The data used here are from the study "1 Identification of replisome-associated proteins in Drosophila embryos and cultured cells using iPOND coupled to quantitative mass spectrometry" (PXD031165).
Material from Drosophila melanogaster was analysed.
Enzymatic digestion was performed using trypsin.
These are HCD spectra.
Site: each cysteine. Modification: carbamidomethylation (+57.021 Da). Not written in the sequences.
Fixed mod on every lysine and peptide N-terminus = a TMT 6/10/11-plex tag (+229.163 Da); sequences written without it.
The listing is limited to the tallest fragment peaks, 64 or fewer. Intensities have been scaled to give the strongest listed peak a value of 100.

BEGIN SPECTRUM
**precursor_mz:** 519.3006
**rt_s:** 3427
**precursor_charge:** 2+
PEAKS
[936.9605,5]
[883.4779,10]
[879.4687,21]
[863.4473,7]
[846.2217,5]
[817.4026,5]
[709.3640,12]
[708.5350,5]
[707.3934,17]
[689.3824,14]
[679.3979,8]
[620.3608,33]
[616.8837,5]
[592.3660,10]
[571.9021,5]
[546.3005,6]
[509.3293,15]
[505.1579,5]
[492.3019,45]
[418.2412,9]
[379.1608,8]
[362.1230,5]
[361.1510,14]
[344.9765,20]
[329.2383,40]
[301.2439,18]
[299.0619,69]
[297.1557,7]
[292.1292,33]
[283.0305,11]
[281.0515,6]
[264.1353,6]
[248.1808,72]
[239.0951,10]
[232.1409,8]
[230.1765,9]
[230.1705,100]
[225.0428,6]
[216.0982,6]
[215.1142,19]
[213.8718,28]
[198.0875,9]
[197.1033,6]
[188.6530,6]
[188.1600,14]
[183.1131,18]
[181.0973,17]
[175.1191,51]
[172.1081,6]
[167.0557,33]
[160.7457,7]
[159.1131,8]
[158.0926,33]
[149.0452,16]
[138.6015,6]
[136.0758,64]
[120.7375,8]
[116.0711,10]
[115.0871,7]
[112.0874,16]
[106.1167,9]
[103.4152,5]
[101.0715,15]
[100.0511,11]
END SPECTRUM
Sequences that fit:
1) VYQSVGR, probability 99%
PTMs: only the fixed ones | Formula: C43[13C]4H77N12[15N]O13 | Cleavages seen: 6 of 6 | Source protein: GEO07746p1 (Pfdn1, Q9VMH8) | Neutral mass: 1036.587 Da | Order not fixed by the main ion series: none
Explained peaks: 175.1191: y1 +R, 232.1409: y2 +G, 418.2412: y4 +SV, 546.3005: y5 +Q, 709.3640: y6 +Y, 329.2383: b1 +V, 492.3019: b2 +Y, 620.3608: b3 +Q, 707.3934: b4 +S, 158.0926: y1-17, 215.1142: y2-17, 689.3824: b4-18, 301.2439: a1, 592.3660: a3, 679.3979: a4, 361.1510: internal YQS-18, 379.1608: internal YQS, 101.0715: imm(Q), 112.0874: imm(R-17), 136.0758: imm(Y), 230.1705: intact tag